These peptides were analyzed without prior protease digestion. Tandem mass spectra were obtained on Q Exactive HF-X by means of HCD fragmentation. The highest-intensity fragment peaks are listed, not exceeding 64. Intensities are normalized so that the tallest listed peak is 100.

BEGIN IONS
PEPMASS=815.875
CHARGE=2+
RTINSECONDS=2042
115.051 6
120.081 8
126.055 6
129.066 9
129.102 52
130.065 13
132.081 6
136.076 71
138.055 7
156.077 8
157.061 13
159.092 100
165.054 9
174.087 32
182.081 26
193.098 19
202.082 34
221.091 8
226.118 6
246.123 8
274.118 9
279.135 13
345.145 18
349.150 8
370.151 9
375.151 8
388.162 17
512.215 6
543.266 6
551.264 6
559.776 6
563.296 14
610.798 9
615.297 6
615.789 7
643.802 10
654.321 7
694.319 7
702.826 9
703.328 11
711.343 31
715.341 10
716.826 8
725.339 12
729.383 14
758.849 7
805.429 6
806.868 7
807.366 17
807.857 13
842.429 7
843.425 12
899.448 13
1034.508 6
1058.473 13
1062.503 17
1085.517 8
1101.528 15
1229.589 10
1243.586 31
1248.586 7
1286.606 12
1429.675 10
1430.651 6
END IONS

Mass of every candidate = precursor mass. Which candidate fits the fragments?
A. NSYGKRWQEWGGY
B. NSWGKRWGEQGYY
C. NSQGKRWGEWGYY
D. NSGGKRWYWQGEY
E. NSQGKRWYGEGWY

B; NSWGKRWGEQGYY.

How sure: confident
Assigned peaks: 136.08 [immonium Y]; 159.09 [immonium W]; 174.09 [a2]; 182.08 [y1]; 193.10 [internal-GY-CO]; 202.08 [b2]; 221.09 [internal-GY]; 246.12 [internal-SW-CO]; 274.12 [internal-SW]; 345.15 [y2]; 349.15 [internal-QGY]; 370.15 [b3-H2O]; 388.16 [b3]; 512.22 [y4-H2O]; 551.26 [b9^2]; 615.30 [b10^2]; 643.80 [b11^2]; 715.34 [y11^2]; 716.83 [b12-NH3^2]; 725.34 [b12^2]; 729.38 [b6]; 758.85 [y12^2]; 806.87 [prec-H2O^2]; 807.37 [prec-NH3^2]; 1058.47 [y8]; 1101.53 [b9]; 1229.59 [b10]; 1243.59 [y10]; 1286.61 [b11]; 1429.68 [y11]